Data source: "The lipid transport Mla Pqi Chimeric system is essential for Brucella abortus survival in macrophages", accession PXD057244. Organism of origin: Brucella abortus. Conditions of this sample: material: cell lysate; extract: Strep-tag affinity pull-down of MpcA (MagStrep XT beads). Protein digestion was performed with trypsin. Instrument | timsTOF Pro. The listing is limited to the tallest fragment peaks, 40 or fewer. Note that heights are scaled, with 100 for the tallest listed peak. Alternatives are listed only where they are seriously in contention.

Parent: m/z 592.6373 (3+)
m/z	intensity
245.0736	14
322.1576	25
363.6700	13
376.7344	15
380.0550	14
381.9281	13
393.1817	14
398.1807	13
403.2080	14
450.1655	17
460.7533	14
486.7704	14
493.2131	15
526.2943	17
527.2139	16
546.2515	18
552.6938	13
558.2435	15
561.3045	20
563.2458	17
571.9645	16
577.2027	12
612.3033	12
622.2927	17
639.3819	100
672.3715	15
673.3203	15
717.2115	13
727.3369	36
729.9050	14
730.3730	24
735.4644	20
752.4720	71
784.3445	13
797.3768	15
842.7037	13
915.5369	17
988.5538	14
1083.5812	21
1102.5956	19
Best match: M(ox)VADLEDAYILLHEK
Confidence in the match: 90%
Runners-up: none found
Modified residues: oxidation on M1
Molecular formula: C79H126N18O26S
Calculated mass: 1774.8811 Da
Mass error: +5.0 ppm
Cleavages seen: 6 of 14
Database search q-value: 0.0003
Organism: Brucella abortus
Precursor neutral mass: 1774.890 Da
Stretches of unproven order: M1-D4, E6-A8, L12-K15
Explained peaks:
  639.3819 y5
  752.4720 y6
  1083.5812 y9-H2O
  546.2515 b5
  526.2943 y4
  915.5369 y7
  376.7344 y6++
  672.3715 y11++